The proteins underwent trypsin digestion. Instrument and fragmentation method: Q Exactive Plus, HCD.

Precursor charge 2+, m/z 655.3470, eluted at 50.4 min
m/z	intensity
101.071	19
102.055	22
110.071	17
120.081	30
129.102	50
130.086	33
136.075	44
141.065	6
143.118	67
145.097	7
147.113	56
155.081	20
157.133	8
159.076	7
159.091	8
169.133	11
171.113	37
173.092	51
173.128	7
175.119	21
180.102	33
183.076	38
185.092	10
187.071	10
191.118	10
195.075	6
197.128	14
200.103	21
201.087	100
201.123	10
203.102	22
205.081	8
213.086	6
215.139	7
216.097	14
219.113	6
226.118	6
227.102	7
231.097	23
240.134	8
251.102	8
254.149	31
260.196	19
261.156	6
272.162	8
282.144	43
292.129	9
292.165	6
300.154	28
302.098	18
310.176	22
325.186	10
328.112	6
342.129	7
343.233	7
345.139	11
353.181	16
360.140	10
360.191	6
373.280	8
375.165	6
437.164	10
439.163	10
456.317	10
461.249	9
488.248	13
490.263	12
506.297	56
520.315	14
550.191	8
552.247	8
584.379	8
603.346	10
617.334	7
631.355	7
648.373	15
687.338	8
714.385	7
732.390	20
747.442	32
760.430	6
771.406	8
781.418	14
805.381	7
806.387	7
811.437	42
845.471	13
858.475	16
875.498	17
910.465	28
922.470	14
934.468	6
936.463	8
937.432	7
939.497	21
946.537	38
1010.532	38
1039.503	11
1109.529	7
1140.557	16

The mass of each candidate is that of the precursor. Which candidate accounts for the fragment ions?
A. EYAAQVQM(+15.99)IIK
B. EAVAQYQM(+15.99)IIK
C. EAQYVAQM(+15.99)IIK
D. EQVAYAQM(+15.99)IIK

B

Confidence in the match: 99%
Peak assignments:
147.113  y1
260.196  y2
373.280  y3
520.315  y4
648.373  y5
811.437  y6
939.497  y7
1010.532  y8
201.087  b2
300.154  b3
129.102  y1-H2O
130.086  y1-NH3
456.317  y4-CH4SO
584.379  y5-CH4SO
747.442  y6-CH4SO
875.498  y7-CH4SO
922.470  y7-NH3
946.537  y8-CH4SO
183.076  b2-H2O
282.144  b3-H2O
353.181  b4-H2O
102.055  a1
173.092  a2
272.162  a3
439.163  internal-YQM(+15.99)
552.247  internal-YQM(+15.99)I
101.071  imm(Q)
136.075  imm(Y)